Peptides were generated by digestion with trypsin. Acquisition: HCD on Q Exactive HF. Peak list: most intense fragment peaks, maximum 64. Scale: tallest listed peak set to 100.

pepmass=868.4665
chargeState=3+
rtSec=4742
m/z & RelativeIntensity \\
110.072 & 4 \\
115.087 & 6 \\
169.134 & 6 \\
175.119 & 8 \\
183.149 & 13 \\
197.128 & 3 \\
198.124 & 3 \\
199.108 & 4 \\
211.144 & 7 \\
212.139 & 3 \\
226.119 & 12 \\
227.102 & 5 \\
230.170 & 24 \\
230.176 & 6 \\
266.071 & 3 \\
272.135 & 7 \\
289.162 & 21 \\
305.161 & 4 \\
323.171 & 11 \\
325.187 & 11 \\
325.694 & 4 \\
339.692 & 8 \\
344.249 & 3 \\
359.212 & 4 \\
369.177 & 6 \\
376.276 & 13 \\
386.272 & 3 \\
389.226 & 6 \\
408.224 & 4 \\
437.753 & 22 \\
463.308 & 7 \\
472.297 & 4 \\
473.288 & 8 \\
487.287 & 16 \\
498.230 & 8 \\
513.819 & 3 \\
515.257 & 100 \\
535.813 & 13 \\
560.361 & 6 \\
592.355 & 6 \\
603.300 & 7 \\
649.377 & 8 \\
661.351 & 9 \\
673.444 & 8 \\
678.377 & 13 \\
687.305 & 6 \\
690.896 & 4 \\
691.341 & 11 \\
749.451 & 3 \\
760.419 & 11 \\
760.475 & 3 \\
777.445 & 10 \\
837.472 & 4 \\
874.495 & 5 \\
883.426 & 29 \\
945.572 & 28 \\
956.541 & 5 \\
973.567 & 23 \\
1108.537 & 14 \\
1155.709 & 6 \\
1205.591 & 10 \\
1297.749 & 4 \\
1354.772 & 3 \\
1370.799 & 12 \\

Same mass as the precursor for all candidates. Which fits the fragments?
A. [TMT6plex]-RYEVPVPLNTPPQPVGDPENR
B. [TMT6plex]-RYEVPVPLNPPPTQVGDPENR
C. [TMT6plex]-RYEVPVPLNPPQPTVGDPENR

A: [TMT6plex]-RYEVPVPLNTPPQPVGDPENR.

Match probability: 0.99
Fragment assignments: y4 at 515.26, y8 at 883.43, a6 at 945.57, whole tag at 230.17, b6 at 973.57, b5++ at 437.75, y2 at 289.16, b6++ at 487.29, y10 at 1108.54, b7++ at 535.81, b3 at 678.38, int. PL-CO at 183.15, int. PQ at 226.12, int. PPQ at 323.17, int. PLN at 325.19, b4-NH3 at 760.42, b4 at 777.45, y11 at 1205.59, b3-NH3 at 661.35, y1 at 175.12, y4-NH3 at 498.23, b9++ at 649.38, b3++ at 339.69, y2-NH3 at 272.14, int. PL at 211.14, y11++ at 603.30, b8++ at 592.36, b4++ at 389.23, int. VP-CO at 169.13, int. PVGD at 369.18, y6 at 687.31, b5 at 874.50, b6-NH3 at 956.54, int. PE at 227.10, b9 at 1297.75, int. TP at 199.11, b10-H2O++ at 690.90, b1 at 386.27, int. VP at 197.13, a4 at 749.45, int. PQ-CO at 198.12